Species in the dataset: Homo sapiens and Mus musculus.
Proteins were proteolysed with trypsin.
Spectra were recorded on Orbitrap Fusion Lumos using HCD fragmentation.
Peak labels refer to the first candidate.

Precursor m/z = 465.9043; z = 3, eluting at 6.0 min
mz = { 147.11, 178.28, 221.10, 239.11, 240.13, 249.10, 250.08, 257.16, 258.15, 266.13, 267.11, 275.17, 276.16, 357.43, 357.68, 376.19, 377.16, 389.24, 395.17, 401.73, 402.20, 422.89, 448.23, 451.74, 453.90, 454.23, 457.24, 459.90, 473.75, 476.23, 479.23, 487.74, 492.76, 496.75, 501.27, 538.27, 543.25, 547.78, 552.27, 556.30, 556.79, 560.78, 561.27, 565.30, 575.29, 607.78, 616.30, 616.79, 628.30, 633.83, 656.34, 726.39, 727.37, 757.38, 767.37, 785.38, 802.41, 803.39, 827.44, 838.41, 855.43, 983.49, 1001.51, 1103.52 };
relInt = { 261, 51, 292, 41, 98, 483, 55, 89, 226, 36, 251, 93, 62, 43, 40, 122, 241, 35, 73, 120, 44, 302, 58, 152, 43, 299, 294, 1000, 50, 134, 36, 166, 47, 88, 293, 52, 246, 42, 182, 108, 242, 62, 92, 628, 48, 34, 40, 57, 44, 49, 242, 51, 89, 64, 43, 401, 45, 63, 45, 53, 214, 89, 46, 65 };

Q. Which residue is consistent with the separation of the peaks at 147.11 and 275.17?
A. gap=128.06; residue=glutamine (Q); residue mass=128.06

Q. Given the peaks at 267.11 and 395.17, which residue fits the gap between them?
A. Measured gap 128.06 versus residue mass 128.06: a match to glutamine (Q).

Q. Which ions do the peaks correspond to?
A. 147.11 (y1 +K); 275.17 (y2 +Q); 402.20 (y6^2); 451.74 (y7^2 +V); 501.27 (y8^2 +V); 565.30 (y9^2 +Q); 633.83 (y10^2 +H); 422.89 (y10^3); 267.11 (b2 +EH); 395.17 (b3 +Q); 496.75 (b8^2); 561.27 (b9^2 +E); 257.16 (y2-18); 258.15 (y2-17); 492.76 (y8-17^2); 556.30 (y9-18^2); 556.79 (y9-17^2); 249.10 (b2-18); 377.16 (b3-18); 476.23 (b4-18); 575.29 (b5-18); 487.74 (b8-18^2); 1103.52 (b9-18); 552.27 (b9-18^2); 616.30 (b10-18^2); 616.79 (b10-17^2); 239.11 (a2); 459.90 (precursor-18^3); 266.13 (internal HQ)

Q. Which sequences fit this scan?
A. EHQVVRNEEQK 99%